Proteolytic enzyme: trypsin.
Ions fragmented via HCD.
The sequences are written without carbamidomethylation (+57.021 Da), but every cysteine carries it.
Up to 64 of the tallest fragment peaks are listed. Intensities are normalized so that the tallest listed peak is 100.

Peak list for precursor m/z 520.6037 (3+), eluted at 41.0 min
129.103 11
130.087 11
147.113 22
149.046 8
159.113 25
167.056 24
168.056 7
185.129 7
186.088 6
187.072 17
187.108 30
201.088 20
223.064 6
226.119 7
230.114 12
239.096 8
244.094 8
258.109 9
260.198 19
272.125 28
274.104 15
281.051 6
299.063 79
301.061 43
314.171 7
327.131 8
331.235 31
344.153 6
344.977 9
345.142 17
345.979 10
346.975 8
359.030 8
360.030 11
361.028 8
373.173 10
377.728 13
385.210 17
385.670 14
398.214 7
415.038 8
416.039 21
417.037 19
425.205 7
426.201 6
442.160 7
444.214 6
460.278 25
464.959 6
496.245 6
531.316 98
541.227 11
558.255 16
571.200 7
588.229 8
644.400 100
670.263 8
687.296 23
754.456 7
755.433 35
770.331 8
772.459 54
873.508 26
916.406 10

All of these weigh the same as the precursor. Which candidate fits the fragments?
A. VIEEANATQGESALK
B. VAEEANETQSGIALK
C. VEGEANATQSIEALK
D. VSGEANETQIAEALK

Option D. The b and y ion matches total 3 for A, 3 for B, 4 for C and 14 for D.

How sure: very strong, 99%
Fragment assignments: 129.103 -> y1-H2O; 130.087 -> y1-NH3; 147.113 -> y1; 159.113 -> a2; 185.129 -> IA internal; 186.088 -> AN internal; 187.072 -> GE internal; 187.108 -> b2; 201.088 -> EA internal; 226.119 -> b3-H2O; 230.114 -> TQ internal; 244.094 -> NE internal; 258.109 -> GEA internal; 260.198 -> y2; 272.125 -> AEA internal; 274.104 -> SGE internal; 314.171 -> IAE internal; 327.131 -> NET-H2O internal; 331.235 -> y3; 345.142 -> NET internal; 373.173 -> b4; 377.728 -> y7-H2O++; 385.210 -> IAEA internal; 426.201 -> b5-H2O; 444.214 -> b5; 460.278 -> y4; 531.316 -> y5; 541.227 -> b6-NH3; 558.255 -> b6; 644.400 -> y6; 687.296 -> b7; 754.456 -> y7-H2O; 755.433 -> y7-NH3; 770.331 -> b8-H2O; 772.459 -> y7; 873.508 -> y8; 916.406 -> b9